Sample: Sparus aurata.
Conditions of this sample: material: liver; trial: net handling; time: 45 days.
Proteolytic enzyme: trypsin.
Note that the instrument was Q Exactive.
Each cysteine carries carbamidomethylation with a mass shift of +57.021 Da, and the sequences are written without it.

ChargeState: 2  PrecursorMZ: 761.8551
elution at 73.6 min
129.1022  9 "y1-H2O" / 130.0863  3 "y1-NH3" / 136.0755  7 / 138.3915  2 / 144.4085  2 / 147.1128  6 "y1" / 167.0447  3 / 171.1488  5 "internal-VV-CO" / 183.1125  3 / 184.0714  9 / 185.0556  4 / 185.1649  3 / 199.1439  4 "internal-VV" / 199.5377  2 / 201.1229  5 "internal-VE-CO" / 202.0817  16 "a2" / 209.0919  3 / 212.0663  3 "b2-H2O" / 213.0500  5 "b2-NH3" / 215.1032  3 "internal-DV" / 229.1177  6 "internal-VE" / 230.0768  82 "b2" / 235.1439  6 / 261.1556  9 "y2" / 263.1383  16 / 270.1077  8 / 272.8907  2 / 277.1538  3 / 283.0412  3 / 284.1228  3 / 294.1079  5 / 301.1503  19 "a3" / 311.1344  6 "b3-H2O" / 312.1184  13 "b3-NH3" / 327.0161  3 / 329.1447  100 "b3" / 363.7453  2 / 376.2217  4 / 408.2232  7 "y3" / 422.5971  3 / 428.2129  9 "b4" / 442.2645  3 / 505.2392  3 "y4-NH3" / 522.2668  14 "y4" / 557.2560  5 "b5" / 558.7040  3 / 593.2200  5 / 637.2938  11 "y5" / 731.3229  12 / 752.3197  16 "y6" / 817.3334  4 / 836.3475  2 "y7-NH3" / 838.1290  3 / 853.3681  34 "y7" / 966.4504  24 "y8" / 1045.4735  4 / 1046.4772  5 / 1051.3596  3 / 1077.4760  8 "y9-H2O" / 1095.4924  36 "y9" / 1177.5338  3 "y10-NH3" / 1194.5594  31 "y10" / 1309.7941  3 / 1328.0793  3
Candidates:
  NDVVELTDDNFNK (confidence 99%)
Formula: C64H99N17O26
Intensity explained: 77%
Cleavages seen: 11 of 12
Source protein: Protein disulfide-isomerase A6 (PDIA6, A0A671WDS1)
Location: 165-177
Protein's organism: Sparus aurata
Neutral mass: 1521.696 Da
Residues whose order the peaks leave open: N1-D2